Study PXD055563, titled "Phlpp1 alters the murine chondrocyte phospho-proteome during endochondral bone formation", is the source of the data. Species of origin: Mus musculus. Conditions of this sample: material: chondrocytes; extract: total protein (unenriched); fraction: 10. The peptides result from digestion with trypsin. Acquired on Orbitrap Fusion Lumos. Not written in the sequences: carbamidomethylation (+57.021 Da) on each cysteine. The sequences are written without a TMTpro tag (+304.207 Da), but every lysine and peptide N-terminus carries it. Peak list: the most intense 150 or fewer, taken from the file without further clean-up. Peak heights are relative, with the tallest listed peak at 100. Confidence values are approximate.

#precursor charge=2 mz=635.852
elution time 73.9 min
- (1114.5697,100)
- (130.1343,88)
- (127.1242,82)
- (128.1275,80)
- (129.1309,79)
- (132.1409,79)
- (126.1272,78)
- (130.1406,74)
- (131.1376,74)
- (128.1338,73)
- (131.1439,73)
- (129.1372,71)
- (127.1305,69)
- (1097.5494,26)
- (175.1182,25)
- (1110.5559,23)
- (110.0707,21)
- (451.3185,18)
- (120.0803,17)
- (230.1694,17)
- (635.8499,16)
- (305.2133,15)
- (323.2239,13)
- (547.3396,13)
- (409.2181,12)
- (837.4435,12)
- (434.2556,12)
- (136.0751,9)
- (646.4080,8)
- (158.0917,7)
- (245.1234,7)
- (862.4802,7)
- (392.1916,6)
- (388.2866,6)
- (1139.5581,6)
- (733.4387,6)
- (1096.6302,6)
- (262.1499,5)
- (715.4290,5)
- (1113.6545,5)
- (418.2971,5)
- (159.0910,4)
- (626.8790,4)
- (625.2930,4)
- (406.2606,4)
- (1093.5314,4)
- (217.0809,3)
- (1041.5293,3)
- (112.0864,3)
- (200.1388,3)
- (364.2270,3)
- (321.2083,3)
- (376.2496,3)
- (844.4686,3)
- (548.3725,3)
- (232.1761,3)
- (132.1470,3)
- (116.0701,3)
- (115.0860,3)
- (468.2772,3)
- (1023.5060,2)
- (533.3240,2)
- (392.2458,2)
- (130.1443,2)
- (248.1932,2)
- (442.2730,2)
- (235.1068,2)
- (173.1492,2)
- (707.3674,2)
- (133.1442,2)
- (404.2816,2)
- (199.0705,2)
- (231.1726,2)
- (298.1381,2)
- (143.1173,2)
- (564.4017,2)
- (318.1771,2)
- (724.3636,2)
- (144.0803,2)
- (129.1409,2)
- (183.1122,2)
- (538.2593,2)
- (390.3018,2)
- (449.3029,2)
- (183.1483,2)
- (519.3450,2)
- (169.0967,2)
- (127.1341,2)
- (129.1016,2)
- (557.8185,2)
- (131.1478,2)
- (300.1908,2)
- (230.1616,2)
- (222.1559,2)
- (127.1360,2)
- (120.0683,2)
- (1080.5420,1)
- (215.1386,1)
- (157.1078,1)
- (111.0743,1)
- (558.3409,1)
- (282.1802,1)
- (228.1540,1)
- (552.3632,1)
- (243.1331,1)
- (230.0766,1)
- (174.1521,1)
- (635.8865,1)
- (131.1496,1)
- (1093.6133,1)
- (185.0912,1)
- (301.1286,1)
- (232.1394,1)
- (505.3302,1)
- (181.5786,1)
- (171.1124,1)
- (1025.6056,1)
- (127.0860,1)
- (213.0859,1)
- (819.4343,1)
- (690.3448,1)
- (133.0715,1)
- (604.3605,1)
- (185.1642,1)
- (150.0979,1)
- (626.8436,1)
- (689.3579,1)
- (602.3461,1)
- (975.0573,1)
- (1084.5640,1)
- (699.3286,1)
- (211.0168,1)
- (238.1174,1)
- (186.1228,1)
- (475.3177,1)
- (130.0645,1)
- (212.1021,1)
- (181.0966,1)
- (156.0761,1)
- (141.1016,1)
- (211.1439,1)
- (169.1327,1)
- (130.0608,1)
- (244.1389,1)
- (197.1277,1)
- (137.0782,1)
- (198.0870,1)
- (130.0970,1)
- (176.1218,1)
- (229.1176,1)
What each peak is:
m/z 175.12: y(1)+
m/z 262.15: y(2)+
m/z 409.22: y(3)+
m/z 538.26: y(4)+
m/z 625.29: y(5)+
m/z 724.36: y(6)+
m/z 837.44: y(7)+
m/z 434.26: b(1)+
m/z 547.34: b(2)+
m/z 646.41: b(3)+
m/z 733.44: b(4)+
m/z 862.48: b(5)+
m/z 157.11: y(1)-H2O+
m/z 158.09: y(1)-NH3+
m/z 244.14: y(2)-H2O+
m/z 245.12: y(2)-NH3+
m/z 392.19: y(3)-NH3+
m/z 819.43: y(7)-H2O+
m/z 715.43: b(4)-H2O+
m/z 844.47: b(5)-H2O+
m/z 406.26: a(1)+
m/z 519.35: a(2)+
m/z 626.84: p-H2O++
m/z 635.85: p++
m/z 282.18: int LVS-H2O
m/z 300.19: int LVS
m/z 112.09: immonium R-NH3
m/z 120.08: immonium F
m/z 305.21: tag ion
m/z 126.13: reporter ion
m/z 127.12: reporter ion
m/z 127.13: reporter ion
m/z 127.13: reporter ion
m/z 127.14: reporter ion
m/z 128.13: reporter ion
m/z 128.13: reporter ion
m/z 129.13: reporter ion
m/z 129.14: reporter ion
m/z 129.14: reporter ion
m/z 130.13: reporter ion
m/z 130.14: reporter ion
m/z 130.14: reporter ion
m/z 131.14: reporter ion
m/z 131.14: reporter ion
m/z 131.15: reporter ion
m/z 131.15: reporter ion
m/z 132.14: reporter ion
m/z 132.15: reporter ion
m/z 133.14: reporter ion
m/z 176.12: y(1)+ isotope
Rank 1: ELVSEFSR
Posterior probability: 99%
Theoretical neutral mass: 1269.6890 Da; Share of listed intensity explained: 74%; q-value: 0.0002; Organism: Mus musculus; Order not fixed by the main ion series: none